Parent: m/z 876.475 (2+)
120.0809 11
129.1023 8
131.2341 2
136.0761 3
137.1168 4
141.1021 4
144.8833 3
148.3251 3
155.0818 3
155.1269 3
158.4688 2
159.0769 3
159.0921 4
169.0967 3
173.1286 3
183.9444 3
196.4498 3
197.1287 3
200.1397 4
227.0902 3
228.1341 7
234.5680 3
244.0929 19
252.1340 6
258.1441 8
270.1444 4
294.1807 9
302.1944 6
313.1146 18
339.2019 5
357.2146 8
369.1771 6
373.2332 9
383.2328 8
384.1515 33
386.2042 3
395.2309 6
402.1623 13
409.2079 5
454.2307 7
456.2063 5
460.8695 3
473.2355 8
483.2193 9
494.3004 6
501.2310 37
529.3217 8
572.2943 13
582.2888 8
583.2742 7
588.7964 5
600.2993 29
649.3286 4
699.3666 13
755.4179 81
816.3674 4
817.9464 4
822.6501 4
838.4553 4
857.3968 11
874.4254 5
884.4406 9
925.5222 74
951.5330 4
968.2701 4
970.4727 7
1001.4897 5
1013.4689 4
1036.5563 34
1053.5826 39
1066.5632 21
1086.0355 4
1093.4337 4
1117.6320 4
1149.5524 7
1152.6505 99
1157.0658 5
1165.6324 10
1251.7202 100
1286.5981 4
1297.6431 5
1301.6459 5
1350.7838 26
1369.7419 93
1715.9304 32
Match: DQSAVVVQGLPEGVAFK[Label:13C(6)15N(2)]
How sure: confident, 99%
PTMs: a heavy SILAC label on K17; Molecular formula: C72[13C]6H126N18[15N]2O25; Theoretical neutral mass: 1750.9345 Da; Share of listed intensity explained: 65%; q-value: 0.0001; Organism: Homo sapiens; Precursor neutral mass: 1750.935 Da
Peak assignments: 120.0809 is imm(F), 137.1168 is y1-H2O, 155.1269 is y1, 159.0769 is internal SA, 200.1397 is internal VQ-CO, 228.1341 is internal VQ, 244.0929 is b2, 258.1441 is internal SAV, 302.1944 is y2, 313.1146 is b3-H2O, 357.2146 is internal SAVV, 373.2332 is y3, 384.1515 is b4-H2O, 386.2042 is internal QSAV, 402.1623 is b4, 454.2307 is internal PEGVA, 473.2355 is a5, 483.2193 is b5-H2O, 501.2310 is b5, 529.3217 is y5, 582.2888 is b6-H2O, 583.2742 is b6-NH3, 600.2993 is b6, 699.3666 is b7, 755.4179 is y7, 884.4406 is b9, 925.5222 is y9, 1036.5563 is y10-NH3, 1053.5826 is y10, 1152.6505 is y11, 1251.7202 is y12, 1350.7838 is y13

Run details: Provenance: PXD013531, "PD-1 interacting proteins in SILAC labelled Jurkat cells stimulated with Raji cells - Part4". Species of origin: Homo sapiens. Sample details: strain: Jurkat T cells with heavy-labelled Raji B cells; material: PD-1-OST affinity-purified complexes from cell lysate; extract: Strep-Tactin affinity purification. The peptides come from proteins digested with trypsin. The mass spectrometer was Orbitrap Fusion Lumos. Where isotope peaks gave a fragment's charge, it was converted to its singly charged m/z.